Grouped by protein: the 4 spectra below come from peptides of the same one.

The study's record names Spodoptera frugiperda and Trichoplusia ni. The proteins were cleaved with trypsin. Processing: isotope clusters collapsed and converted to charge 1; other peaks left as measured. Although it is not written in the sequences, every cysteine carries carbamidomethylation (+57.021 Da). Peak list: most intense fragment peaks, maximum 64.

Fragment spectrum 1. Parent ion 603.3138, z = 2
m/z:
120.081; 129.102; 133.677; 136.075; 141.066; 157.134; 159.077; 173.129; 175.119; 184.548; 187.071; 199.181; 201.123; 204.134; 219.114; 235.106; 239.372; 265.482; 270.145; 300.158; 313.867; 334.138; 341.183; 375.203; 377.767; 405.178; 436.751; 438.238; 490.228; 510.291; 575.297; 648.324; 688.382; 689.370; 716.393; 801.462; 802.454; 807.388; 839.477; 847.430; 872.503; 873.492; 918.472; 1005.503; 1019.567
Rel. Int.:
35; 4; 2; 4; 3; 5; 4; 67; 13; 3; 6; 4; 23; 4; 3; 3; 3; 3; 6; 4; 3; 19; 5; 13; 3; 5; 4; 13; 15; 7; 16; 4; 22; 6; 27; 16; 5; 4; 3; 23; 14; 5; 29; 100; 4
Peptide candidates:
* SISAMLIDAER [0.99]
Fragment annotation:
175.119 y1
375.203 y3
847.430 y7
918.472 y8
1005.503 y9
201.123 b2
490.228 b5
716.393 b7
270.145 b3-H2O
341.183 b4-H2O
173.129 a2
141.066 int(SA-H2O)
159.077 int(SA)
187.071 int(DA)

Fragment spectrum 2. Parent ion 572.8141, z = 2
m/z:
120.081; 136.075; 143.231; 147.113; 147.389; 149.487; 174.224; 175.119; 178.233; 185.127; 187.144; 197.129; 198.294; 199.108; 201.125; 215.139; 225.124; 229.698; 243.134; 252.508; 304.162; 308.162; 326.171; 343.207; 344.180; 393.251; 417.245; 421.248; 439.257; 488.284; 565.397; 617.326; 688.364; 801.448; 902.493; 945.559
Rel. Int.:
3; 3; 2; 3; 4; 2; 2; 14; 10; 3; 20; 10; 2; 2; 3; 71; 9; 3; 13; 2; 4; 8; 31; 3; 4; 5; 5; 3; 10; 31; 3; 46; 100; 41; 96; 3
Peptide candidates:
* EITLAEAIER [0.99]
Fragment annotation:
175.119 y1
304.162 y2
417.245 y3
488.284 y4
617.326 y5
688.364 y6
801.448 y7
902.493 y8
243.134 b2
344.180 b3
225.124 b2-H2O
326.171 b3-H2O
439.257 b4-H2O
215.139 a2
185.127 int(LA)

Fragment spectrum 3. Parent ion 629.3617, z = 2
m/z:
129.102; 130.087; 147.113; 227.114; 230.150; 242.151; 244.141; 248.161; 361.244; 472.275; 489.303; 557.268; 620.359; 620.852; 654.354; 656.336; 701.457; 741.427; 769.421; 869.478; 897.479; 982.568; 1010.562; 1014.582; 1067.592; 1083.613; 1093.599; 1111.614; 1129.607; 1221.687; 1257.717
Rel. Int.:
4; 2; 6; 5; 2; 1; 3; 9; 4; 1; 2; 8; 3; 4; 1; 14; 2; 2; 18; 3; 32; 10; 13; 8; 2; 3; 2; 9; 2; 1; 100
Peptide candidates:
* SRPTDVIQLTK [0.99]
Fragment annotation:
147.113 y1
248.161 y2
361.244 y3
489.303 y4
701.457 y6
1014.582 y9
244.141 b2
557.268 b5
656.336 b6
769.421 b7
897.479 b8
1010.562 b9
1111.614 b10
129.102 y1-H2O
130.087 y1-NH3
230.150 y2-H2O
472.275 y4-NH3
227.114 b2-NH3
1093.599 b10-H2O
741.427 a7
869.478 a8
982.568 a9
1083.613 a10
620.359 precursor-H2O++
620.852 precursor-NH3++
1257.717 precursor
242.151 int(IQ)

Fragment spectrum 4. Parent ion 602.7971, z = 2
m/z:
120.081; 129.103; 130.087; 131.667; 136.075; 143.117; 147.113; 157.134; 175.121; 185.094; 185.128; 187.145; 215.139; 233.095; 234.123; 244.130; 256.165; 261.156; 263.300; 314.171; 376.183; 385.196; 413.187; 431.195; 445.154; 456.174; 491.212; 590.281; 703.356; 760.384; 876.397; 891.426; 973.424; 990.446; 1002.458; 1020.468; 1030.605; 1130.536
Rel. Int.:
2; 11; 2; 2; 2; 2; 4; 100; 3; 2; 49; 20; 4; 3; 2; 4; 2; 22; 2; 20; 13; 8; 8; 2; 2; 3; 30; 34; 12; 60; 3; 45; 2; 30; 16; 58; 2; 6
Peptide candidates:
* AIEMGLVDDNK [0.99]
Fragment annotation:
147.113 y1
261.156 y2
376.183 y3
491.212 y4
590.281 y5
703.356 y6
760.384 y7
891.426 y8
1020.468 y9
185.128 b2
314.171 b3
129.103 y1-H2O
130.087 y1-NH3
244.130 y2-NH3
1002.458 y9-H2O
157.134 a2
431.195 int(IEMG)

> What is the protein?
Uncharacterized protein LOC113494126 isoform X1 (LOC113494126, A0A7E5VIJ3, Trichoplusia ni).